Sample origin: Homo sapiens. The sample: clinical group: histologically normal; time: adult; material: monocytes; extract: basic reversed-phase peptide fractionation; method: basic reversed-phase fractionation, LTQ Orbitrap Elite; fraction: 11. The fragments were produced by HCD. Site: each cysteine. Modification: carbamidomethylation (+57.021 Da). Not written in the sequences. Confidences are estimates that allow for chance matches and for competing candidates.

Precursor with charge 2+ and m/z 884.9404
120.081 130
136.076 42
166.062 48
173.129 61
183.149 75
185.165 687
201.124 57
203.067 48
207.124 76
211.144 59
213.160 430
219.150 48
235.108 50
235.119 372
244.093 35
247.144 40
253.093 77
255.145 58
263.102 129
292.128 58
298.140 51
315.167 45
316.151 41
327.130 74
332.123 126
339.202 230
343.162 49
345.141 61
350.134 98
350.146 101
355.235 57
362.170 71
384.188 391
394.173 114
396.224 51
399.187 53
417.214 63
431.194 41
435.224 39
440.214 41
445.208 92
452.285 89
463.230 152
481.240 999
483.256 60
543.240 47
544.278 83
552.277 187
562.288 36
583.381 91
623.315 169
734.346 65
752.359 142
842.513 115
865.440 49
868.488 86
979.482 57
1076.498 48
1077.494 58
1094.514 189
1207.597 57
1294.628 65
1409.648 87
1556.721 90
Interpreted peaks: 120.081 -> immonium F, 173.129 -> internal SI-CO, 185.165 -> a2, 201.124 -> internal SI, 203.067 -> internal DS, 207.124 -> internal PH-CO, 213.160 -> b2, 219.150 -> internal VF-CO, 235.108 -> internal FD-CO, 235.119 -> internal PH, 247.144 -> internal VF, 253.093 -> internal HD, 263.102 -> internal FD, 298.140 -> internal DSI-H2O, 316.151 -> internal DSI, 332.123 -> internal FDS-H2O, 343.162 -> internal IDN, 350.134 -> internal FDS, 350.146 -> internal PHD, 362.170 -> internal VFD, 384.188 -> y3, 463.230 -> y4-H2O, 481.240 -> y4, 544.278 -> b5-H2O, 552.277 -> y5, 562.288 -> b5, 623.315 -> y6, 734.346 -> y7-H2O, 752.359 -> y7, 865.440 -> y8, 979.482 -> y9, 1076.498 -> y10-H2O, 1077.494 -> y10-NH3, 1094.514 -> y10, 1207.597 -> y11, 1294.628 -> y12, 1409.648 -> y13, 1556.721 -> y14
Match: IVFDSIDNLEAAPHDI (prob. 0.99)
Matched intensity: 76%
From protein: N-acetyl-D-glucosamine kinase (NAGK, Q9UJ70)
Neutral mass: 1767.866 Da